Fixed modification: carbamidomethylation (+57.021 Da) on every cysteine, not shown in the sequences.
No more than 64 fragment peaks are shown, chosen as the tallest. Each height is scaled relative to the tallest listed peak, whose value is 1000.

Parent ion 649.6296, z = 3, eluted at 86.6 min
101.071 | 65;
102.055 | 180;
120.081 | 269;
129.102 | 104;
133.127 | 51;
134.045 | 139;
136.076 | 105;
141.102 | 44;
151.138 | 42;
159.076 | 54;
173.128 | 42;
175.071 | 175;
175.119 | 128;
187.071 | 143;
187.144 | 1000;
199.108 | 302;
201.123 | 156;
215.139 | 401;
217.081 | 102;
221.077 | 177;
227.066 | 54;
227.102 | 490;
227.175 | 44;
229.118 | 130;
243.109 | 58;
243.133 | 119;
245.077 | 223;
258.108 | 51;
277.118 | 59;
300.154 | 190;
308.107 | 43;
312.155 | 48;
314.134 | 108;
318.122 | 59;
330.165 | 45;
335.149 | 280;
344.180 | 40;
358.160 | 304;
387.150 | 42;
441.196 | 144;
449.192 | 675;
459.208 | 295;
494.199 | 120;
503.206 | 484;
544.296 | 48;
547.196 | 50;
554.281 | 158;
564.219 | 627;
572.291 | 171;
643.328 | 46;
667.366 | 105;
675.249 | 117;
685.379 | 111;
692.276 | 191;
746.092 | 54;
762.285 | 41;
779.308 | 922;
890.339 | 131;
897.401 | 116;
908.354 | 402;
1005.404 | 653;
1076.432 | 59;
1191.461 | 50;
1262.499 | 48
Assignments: {"y1 +R": 175.119, "y2 +C": 335.149, "y3 +N": 449.192, "y4 +N[Deamidated]": 564.219, "y5 +Q": 692.276, "y6 +S": 779.308, "y7 +E": 908.354, "y8 +P": 1005.404, "y8(2+)": 503.206, "y9 +A": 1076.432, "y10 +D": 1191.461, "y11 +A": 1262.499, "b2 +TL": 215.139, "b3 +E": 344.180, "b4 +D": 459.208, "b5 +I": 572.291, "b6 +L": 685.379, "y2-NH3": 318.122, "y4-NH3": 547.196, "y5-NH3": 675.249, "y6-NH3": 762.285, "y7-H2O": 890.339, "y8-H2O(2+)": 494.199, "b4-H2O": 441.196, "b5-H2O": 554.281, "b6-H2O": 667.366, "a2": 187.144, "a5": 544.296, "int(AD-CO)": 159.076, "int(AD)": 187.071, "int(PE-CO)": 199.108, "int(DI-CO)": 201.123, "int(ES)": 217.081, "int(ED-H2O)": 227.066, "int(PE)": 227.102, "int(IL)": 227.175, "int(DI)": 229.118, "int(LE)": 243.133, "int(ED)": 245.077, "int(ADA)": 258.108, "int(LAD)": 300.154, "int(PES)": 314.134, "int(LED)": 358.160, "immonium Q": 101.071, "immonium E": 102.055}
First choice: TLEDILADAPESQN[Deamidated]NCR
Reliability: probable, 90%
Not ruled out: TLEDILADAPESQNN[Deamidated]CR, unlikely, 5%
Modifications: deamidation on N14
Calculated monoisotopic mass: 1945.8687 Da
Backbone bonds with an ion: 15 of 16

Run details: Taxonomy: Homo sapiens. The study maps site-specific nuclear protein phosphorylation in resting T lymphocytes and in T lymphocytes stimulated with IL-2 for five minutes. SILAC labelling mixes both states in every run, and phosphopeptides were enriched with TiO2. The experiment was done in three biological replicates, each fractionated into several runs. Experimental condition: material: T lymphocyte nuclei; extract: TiO2 phosphopeptide enrichment; silac mix: resting vs IL-2 stimulated 5 min. The protease here was trypsin. Fragmentation | HCD.